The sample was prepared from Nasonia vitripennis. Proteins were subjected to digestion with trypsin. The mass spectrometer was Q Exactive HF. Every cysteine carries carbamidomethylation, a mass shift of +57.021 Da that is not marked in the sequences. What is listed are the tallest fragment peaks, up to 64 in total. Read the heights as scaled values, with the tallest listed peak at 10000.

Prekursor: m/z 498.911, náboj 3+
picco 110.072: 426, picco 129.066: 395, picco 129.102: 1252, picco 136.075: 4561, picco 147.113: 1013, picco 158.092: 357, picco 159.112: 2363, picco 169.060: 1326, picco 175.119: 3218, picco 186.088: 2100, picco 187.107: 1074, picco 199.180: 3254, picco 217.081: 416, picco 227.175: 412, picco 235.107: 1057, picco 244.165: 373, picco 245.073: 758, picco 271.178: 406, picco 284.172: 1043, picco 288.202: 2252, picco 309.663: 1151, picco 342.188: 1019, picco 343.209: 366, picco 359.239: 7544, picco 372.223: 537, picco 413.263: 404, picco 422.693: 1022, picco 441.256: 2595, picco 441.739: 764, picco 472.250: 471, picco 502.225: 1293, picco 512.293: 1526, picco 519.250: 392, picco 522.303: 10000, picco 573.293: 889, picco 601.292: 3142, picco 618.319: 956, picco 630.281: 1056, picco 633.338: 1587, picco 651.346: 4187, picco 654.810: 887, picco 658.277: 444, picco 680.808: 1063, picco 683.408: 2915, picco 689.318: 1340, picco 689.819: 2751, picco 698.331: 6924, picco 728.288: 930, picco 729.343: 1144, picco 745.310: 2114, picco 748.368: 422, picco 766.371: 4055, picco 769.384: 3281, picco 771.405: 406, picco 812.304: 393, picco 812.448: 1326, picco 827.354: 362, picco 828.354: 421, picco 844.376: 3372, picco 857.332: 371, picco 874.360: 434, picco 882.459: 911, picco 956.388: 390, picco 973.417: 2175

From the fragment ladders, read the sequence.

Precursor neutral mass is 1493.711 Da (m/z 498.911, charge state 3+).

y ladder, read from the C-terminal end, beginning with water plus a proton (19.018):
y1 175.119: +156.101 = R
y2 288.202: +113.083 = L/I
y3 359.239: +71.037 = A
y4 522.303: +163.064 = Y
y5 651.346: +129.043 = E
y6 766.371: +115.025 = D
Beyond the last y ion, up to the whole peptide (MH+): 728.35 = a stretch of undetermined residues

Start at 1.007 (a proton) and follow the b series from the N-terminus:
b2 187.107: +186.100 = a gap, perhaps S + V
b3 343.209: +156.102 = R
b4 472.250: +129.041 = E
b5 601.292: +129.042 = E
b7 844.376: +243.084 = a gap, perhaps D + Q, or E + N, or G + W
b8 973.417: +129.041 = E

Given the precursor mass, the b ion at 601.292 and the y ion at 766.371 break bonds that are 128.06 apart: Q

Sequence with mass gaps: <186.100>REEQDEYALR. L stands for leucine or isoleucine, which have the same mass.

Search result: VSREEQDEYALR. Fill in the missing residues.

Gap 186.100 -> VS (186.100)
Total: 1493.711 Da calculated, 1493.711 Da from the precursor.

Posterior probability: 99%
Marked peaks: y1 at 175.119, y2 at 288.202, y3 at 359.239, y4 at 522.303, y5 at 651.346, y6 at 766.371, y10^2 at 654.810, y11^2 at 698.331, b2 at 187.107, b3 at 343.209, b4 at 472.250, b5 at 601.292, b7 at 844.376, b7^2 at 422.693, b8 at 973.417, y1-NH3 at 158.092, y2-NH3 at 271.178, y5-H2O at 633.338, y6-H2O at 748.368, y11-H2O^2 at 689.318, y11-NH3^2 at 689.819, b7-NH3 at 827.354, b8-NH3 at 956.388, a2 at 159.112, a5 at 573.293, int YA at 235.107, int SREE at 502.225, immonium Y at 136.075